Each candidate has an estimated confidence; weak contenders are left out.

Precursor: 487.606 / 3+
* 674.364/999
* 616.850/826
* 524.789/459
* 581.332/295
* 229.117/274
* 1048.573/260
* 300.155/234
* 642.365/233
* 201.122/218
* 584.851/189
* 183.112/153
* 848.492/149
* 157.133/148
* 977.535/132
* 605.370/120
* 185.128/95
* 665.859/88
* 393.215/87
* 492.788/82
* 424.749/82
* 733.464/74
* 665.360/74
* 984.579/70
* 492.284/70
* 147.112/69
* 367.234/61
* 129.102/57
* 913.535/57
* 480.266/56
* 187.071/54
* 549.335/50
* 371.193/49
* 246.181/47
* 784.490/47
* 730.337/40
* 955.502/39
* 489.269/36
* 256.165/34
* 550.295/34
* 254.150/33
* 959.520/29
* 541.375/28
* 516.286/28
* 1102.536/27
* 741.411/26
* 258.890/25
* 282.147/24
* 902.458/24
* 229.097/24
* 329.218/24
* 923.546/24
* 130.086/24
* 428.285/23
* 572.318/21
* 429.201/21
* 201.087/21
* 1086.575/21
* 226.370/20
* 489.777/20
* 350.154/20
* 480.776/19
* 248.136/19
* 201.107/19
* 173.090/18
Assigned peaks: [(147.112, "y1 +K"), (246.181, "y2 +V"), (393.215, "y3 +M(+15.99)"), (492.284, "y4 +V"), (605.370, "y5 +L"), (733.464, "y6 +K"), (367.234, "y6++"), (848.492, "y7 +D"), (424.749, "y7++"), (977.535, "y8 +E"), (489.269, "y8++"), (1048.573, "y9 +A"), (524.789, "y9++"), (581.332, "y10++ +L"), (616.850, "y11++ +A"), (674.364, "y12++ +D"), (229.117, "b2 +LD"), (300.155, "b3 +A"), (129.102, "y1-H2O"), (130.086, "y1-NH3"), (329.218, "y3-CH4SO"), (428.285, "y4-CH4SO"), (541.375, "y5-CH4SO"), (784.490, "y7-CH4SO"), (913.535, "y8-CH4SO"), (959.520, "y8-H2O"), (480.266, "y8-H2O++"), (492.788, "y9-CH4SO++"), (549.335, "y10-CH4SO++"), (584.851, "y11-CH4SO++"), (642.365, "y12-CH4SO++"), (665.360, "y12-H2O++"), (282.147, "b3-H2O"), (201.122, "a2"), (157.133, "internal AL-CO"), (173.090, "internal AE-CO"), (185.128, "internal AL"), (187.071, "internal DA"), (201.087, "internal AE"), (256.165, "internal ALA"), (371.193, "internal DALA"), (429.201, "internal LAED"), (665.859, "y12-H2O++ 13C")]
Potential peptides:
1. LDALAEDKLVM(+15.99)VK: high
Calculated monoisotopic mass: 1459.7956 Da
Explained intensity: 90%
Bonds covered: 12 of 12
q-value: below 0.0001
Stretches of unproven order: none

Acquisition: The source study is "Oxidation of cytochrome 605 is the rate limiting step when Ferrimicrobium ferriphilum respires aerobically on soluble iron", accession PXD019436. The sample derives from Ferrimicrobium acidiphilum DSM 19497. Conditions of this sample: strain: DSM 19497; material: cells. Digestion enzyme: trypsin. Recorded with HCD fragmentation (instrument: Orbitrap Fusion).